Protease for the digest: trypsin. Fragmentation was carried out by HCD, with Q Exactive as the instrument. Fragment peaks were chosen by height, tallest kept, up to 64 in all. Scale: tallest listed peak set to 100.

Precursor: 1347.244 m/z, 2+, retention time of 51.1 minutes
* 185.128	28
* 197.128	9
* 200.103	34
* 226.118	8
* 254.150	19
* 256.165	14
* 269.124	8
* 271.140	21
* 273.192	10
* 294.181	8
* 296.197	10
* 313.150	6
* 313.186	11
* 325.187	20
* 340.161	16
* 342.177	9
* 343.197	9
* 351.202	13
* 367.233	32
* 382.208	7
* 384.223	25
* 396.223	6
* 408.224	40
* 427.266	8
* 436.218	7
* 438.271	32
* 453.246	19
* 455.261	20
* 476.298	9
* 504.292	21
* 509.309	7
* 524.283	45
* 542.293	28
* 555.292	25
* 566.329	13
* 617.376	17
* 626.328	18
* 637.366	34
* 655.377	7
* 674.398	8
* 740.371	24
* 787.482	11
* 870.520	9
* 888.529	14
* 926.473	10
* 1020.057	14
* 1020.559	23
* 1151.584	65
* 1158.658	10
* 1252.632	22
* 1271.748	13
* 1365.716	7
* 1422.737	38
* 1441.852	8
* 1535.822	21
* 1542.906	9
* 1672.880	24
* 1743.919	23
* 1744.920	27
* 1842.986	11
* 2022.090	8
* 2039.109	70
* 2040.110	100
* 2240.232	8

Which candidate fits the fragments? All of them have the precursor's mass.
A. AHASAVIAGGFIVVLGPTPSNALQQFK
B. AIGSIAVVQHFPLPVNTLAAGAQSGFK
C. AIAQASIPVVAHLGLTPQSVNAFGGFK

Which one? C, AIAQASIPVVAHLGLTPQSVNAFGGFK.

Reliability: 99%
Peaks accounted for:
- 185.128: b2+
- 197.128: PV internal
- 200.103: AQ internal
- 226.118: PQ internal
- 256.165: b3+
- 271.140: AQA internal
- 294.181: y2+
- 296.197: PVV internal
- 313.150: PQS internal
- 313.186: IAQ internal
- 351.202: y3+
- 367.233: PVVA internal
- 384.223: b4+
- 408.224: y4+
- 427.266: a5+
- 455.261: b5+
- 504.292: PVVAH internal
- 524.283: b6-H2O+
- 542.293: b6+
- 555.292: y5+
- 617.376: PVVAHL internal
- 626.328: y6+
- 637.366: b7-H2O+
- 655.377: b7+
- 740.371: y7+
- 926.473: y9+
- 1020.057: y20++
- 1020.559: y20++ isotope
- 1151.584: y11+
- 1158.658: b12+
- 1252.632: y12+
- 1271.748: b13+
- 1365.716: y13+
- 1422.737: y14+
- 1441.852: b15+
- 1535.822: y15+
- 1542.906: b16+
- 1672.880: y16+
- 1743.919: y17+
- 1744.920: y17+ isotope
- 1842.986: y18+
- 2022.090: y20-NH3+
- 2039.109: y20+
- 2040.110: y20+ isotope